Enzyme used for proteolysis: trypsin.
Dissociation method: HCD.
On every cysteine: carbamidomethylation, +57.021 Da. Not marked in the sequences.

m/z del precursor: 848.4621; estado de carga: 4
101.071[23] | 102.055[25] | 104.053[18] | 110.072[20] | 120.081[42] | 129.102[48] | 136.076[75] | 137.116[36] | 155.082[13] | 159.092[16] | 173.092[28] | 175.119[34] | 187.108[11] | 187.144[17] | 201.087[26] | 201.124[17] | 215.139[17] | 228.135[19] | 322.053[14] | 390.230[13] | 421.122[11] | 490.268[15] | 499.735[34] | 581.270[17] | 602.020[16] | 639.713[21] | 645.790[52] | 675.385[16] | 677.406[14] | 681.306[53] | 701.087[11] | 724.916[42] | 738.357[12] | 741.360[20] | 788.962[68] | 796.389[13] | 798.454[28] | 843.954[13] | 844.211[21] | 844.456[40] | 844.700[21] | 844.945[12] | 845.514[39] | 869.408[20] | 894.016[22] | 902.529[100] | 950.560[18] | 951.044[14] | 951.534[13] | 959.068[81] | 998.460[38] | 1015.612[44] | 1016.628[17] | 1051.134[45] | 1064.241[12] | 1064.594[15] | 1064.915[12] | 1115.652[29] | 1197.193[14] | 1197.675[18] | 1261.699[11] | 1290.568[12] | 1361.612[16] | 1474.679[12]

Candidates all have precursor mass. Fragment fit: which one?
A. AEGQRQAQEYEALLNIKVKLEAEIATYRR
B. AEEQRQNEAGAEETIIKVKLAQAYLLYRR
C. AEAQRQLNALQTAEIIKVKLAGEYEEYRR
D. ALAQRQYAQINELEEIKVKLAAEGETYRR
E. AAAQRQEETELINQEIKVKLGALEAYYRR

(A)

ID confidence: high, 99%
Peak labels: [(101.071, "imm(Q)"), (102.055, "imm(E)"), (136.076, "imm(Y)"), (173.092, "a2"), (175.119, "y1"), (201.087, "b2"), (228.135, "LN internal"), (390.230, "y6^2"), (490.268, "y8^2"), (499.735, "b9^2"), (581.270, "b10^2"), (602.020, "y15^3"), (639.713, "y16^3"), (645.790, "b11^2"), (675.385, "y11^2"), (677.406, "y17^3"), (681.306, "b12^2"), (701.087, "y18^3"), (724.916, "y12^2"), (741.360, "b7"), (788.962, "y13^2"), (798.454, "y20^3"), (843.954, "prec-18^4"), (844.211, "prec-17^4"), (844.456, "prec-17^4 iso1"), (844.700, "prec-17^4 iso2"), (844.945, "prec-17^4 iso3"), (845.514, "y14^2"), (894.016, "y15-17^2"), (902.529, "y15^2"), (950.560, "y16-17^2"), (959.068, "y16^2"), (998.460, "b9"), (1015.612, "y17^2"), (1051.134, "y18^2"), (1064.241, "y27^3"), (1115.652, "y19^2"), (1197.193, "y20^2"), (1261.699, "y21^2"), (1290.568, "b11"), (1361.612, "b12"), (1474.679, "b13")]